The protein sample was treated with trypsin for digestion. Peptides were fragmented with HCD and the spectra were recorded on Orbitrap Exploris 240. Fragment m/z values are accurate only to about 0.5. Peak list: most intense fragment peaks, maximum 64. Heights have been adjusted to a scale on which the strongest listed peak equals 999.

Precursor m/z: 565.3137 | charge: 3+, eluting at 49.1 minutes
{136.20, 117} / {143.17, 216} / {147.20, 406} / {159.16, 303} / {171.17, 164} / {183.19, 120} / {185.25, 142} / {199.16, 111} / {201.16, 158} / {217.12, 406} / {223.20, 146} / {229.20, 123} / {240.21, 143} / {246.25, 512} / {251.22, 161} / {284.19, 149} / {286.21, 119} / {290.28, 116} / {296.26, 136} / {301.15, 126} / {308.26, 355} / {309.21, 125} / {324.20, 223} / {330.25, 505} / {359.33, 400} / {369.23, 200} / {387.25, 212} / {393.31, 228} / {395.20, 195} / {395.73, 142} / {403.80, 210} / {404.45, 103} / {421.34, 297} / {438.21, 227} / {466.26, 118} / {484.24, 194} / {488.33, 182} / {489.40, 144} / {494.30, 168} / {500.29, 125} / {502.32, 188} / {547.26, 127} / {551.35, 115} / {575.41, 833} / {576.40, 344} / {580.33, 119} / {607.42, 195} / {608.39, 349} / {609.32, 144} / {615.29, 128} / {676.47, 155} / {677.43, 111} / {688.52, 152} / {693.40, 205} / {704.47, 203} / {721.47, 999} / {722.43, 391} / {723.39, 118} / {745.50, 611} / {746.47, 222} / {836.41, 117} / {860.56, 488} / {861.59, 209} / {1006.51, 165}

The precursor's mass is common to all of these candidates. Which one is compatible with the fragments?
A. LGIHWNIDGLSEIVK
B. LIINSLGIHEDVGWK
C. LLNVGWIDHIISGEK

Choose A, LGIHWNIDGLSEIVK. b and y ions with a match: 14 for A, 3 for B and 2 for C.

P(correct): 99%
Identified fragments: 143.17 -> a2 | 147.20 -> y1 | 159.16 -> immonium W | 171.17 -> b2 | 229.20 -> y2-NH3 | 246.25 -> y2 | 284.19 -> b3 | 359.33 -> y3 | 393.31 -> a4 | 421.34 -> b4 | 488.33 -> y4 | 551.35 -> b10-H2O 2+ | 575.41 -> y5 | 576.40 -> y5 13C | 607.42 -> b5 | 688.52 -> y6 | 721.47 -> b6 | 722.43 -> b6 13C | 745.50 -> y7 | 746.47 -> y7 13C | 860.56 -> y8 | 861.59 -> y8 13C | 1006.51 -> b9